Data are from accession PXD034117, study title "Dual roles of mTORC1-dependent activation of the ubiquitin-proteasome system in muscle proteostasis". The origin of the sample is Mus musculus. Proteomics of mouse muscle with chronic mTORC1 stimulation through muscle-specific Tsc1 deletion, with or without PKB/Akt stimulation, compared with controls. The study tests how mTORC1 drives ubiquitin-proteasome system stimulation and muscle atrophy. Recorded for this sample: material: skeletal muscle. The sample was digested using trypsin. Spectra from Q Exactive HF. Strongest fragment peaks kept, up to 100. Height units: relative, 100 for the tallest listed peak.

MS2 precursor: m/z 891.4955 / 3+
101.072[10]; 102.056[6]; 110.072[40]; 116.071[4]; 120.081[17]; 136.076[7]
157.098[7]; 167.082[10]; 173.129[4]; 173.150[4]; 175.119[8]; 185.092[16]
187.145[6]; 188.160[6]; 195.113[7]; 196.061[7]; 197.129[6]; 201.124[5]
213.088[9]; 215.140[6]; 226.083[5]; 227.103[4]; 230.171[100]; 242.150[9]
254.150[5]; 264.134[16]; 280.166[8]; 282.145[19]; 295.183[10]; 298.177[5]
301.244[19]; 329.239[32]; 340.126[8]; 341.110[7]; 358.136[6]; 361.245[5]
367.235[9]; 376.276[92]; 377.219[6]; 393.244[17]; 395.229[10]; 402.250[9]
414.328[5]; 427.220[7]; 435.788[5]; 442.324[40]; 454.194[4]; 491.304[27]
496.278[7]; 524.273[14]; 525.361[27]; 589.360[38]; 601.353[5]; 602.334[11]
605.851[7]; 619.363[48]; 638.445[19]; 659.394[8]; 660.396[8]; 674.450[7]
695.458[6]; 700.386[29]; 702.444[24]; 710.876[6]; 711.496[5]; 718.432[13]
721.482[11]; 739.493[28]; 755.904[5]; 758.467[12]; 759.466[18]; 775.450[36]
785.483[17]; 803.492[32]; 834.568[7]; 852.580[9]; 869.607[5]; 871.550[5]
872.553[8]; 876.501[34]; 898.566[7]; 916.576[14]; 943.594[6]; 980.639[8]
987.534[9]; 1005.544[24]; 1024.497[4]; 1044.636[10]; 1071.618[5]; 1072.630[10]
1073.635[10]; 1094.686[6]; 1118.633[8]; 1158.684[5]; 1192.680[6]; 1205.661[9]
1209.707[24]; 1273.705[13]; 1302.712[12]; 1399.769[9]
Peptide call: [TMT6plex]-VLM[Oxidation]LTLQNDPPSLETGVQDK[TMT6plex]
Match probability: 0.99
Runners-up: nothing close
Modifications: a TMT 6/10/11-plex tag on the N-terminus, oxidation on M3 and a TMT 6/10/11-plex tag on K20
Chemical formula: C111[13C]8H200N26[15N]2O38S
Calculated monoisotopic mass: 2671.4508 Da
Precursor mass error: +5.2 ppm
Bond coverage: 19 of 19
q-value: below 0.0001
Observed mass: 2671.465 Da
Marked peaks:
immonium Q 101.072
immonium E 102.056
GV internal 157.098
PS-H2O internal 167.082
SL-CO internal 173.129
PS internal 185.092
LT-CO internal 187.145
PP internal 195.113
LT-H2O internal 197.129
SL internal 201.124
DP internal 213.088
LT internal 215.140
tag ion 230.171
LQ internal 242.150
PPS-H2O internal 264.134
PSL-H2O internal 280.166
PPS internal 282.145
PSL internal 298.177
a1 301.244
b1 329.239
QND internal 358.136
y1 376.276
PPSL internal 395.229
a2 414.328
PSLE internal 427.220
b2 442.324
y2 491.304
PPSLE internal 524.273
b3-CH4SO 525.361
b3 589.360
y3-H2O 601.353
y3-NH3 602.334
y3 619.363
b4-CH4SO 638.445
a4 674.450
y11^2 700.386
b4 702.444
y4 718.432
b5-CH4SO 739.493
y5 775.450
b5-H2O 785.483
b5 803.492
b6-CH4SO 852.580
y6 876.501
b6-H2O 898.566
b6 916.576
b7-CH4SO 980.639
y7-H2O 987.534
y7 1005.544
b7 1044.636
b8-CH4SO 1094.686
y8 1118.633
b8 1158.684
y9 1205.661
b9-CH4SO 1209.707
b9 1273.705
y10 1302.712
y11 1399.769